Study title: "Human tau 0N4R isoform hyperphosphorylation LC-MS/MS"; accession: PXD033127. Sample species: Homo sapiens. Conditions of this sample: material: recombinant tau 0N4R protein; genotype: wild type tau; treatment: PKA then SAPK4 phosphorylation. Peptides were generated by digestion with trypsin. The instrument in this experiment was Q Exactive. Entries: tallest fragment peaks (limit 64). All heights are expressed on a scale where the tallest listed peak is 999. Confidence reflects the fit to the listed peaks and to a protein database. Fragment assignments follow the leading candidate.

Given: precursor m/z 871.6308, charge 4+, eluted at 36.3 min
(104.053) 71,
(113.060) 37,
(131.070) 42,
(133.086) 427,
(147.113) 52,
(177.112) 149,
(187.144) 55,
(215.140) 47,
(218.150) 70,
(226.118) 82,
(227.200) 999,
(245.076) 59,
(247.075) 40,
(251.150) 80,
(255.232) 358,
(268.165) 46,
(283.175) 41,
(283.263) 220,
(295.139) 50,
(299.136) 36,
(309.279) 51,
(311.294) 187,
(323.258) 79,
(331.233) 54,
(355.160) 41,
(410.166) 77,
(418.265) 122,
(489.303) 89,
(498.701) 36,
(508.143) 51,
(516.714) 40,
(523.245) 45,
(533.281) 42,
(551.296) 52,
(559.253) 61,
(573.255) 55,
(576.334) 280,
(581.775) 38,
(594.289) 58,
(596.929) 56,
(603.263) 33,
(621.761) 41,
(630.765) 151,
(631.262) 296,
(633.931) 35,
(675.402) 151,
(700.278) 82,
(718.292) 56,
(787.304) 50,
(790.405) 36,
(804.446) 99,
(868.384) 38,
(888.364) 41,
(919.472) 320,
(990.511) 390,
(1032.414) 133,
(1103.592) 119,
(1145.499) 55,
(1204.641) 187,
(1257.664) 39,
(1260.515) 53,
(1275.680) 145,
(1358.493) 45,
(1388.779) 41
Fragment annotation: 147.113 y1, 218.150 y2, 331.233 y3, 418.265 y4, 489.303 y5, 576.334 y6, 675.402 y7, 804.446 y8, 919.472 y9, 990.511 y10, 1103.592 y11, 1204.641 y12, 1275.680 y13, 251.150 b2, 631.262 b5, 718.292 b6, 1358.493 b12, 1257.664 y13-18, 533.281 b5-98, 700.278 b6-18, 888.364 b8-98, 1032.414 b10-98, 516.714 b10-98(2+), 1145.499 b11-98, 573.255 b11-98(2+), 1260.515 b12-98, 630.765 b12-98(2+), 603.263 a5, 187.144 int(TL-28), 215.140 int(TL), 226.118 int(PQ), 245.076 int(DE), 247.075 int(DM), 508.143 int(DS(ph)PQ), 104.053 Imm-M
Ranked matches:
1. HLS(ph)NVSS(ph)TGSIDMVDS(ph)PQLATLADEVSASLAK (0.40)
2. HLS(ph)NVSST(ph)GSIDMVDS(ph)PQLATLADEVSASLAK (0.25)
3. HLS(ph)NVS(ph)STGSIDMVDS(ph)PQLATLADEVSASLAK (0.15)
4. HLS(ph)NVSSTGS(ph)IDMVDS(ph)PQLATLADEVSASLAK (0.05)
These differ only in where the modification sits.
Protein: Microtubule-associated protein tau (MAPT, P10636) | Protein positions: 724-755